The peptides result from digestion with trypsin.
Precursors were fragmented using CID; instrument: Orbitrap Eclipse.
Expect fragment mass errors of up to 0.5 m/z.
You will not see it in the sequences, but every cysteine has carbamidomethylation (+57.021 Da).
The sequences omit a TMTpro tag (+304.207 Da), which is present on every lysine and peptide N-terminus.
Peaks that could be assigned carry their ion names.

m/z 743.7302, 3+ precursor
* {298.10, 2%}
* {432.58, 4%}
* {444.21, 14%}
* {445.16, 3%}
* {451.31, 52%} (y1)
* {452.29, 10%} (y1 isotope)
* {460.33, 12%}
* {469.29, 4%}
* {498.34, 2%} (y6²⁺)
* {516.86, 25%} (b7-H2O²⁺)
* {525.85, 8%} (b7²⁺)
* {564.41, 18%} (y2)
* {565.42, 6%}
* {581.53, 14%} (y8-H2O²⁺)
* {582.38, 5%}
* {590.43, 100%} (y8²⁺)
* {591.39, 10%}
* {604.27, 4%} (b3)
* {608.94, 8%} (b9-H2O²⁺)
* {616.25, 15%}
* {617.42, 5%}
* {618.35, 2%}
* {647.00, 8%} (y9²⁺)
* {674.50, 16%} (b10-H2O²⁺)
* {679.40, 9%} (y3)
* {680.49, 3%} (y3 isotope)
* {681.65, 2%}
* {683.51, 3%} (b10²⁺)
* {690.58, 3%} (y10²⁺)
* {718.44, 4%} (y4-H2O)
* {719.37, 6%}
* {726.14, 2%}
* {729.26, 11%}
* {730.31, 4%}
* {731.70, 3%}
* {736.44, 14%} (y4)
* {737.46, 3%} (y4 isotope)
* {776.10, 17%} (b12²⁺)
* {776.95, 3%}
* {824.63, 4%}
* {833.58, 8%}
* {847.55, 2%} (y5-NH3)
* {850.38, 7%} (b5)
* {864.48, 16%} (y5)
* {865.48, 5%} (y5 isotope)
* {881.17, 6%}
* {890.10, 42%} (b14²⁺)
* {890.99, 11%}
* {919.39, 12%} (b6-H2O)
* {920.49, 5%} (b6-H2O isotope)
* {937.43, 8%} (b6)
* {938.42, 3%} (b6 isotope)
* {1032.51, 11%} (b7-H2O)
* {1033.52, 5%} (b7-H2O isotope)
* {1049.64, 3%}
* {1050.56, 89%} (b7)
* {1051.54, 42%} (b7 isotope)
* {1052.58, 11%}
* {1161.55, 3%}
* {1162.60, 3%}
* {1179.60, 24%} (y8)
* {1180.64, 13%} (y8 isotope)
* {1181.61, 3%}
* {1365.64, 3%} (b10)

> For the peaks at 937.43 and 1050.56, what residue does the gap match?
For a gap of 113.13, the match is leucine or isoleucine (L/I), with residue mass 113.08.

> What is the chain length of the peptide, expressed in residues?
The peptide has 15 residues.

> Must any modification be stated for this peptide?
No, none.

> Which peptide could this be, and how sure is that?
VEADMSLPSMQGDLK
Match confidence: confident, 99%
Other possibilities: none close

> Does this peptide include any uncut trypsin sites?
Zero missed sites.

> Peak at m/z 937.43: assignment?
The ion b6 accounts for m/z 937.43: the first 6 residues (VEADMS), charge 1+.

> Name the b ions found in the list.
b3, b5, b6, b7, b10, b12 and b14.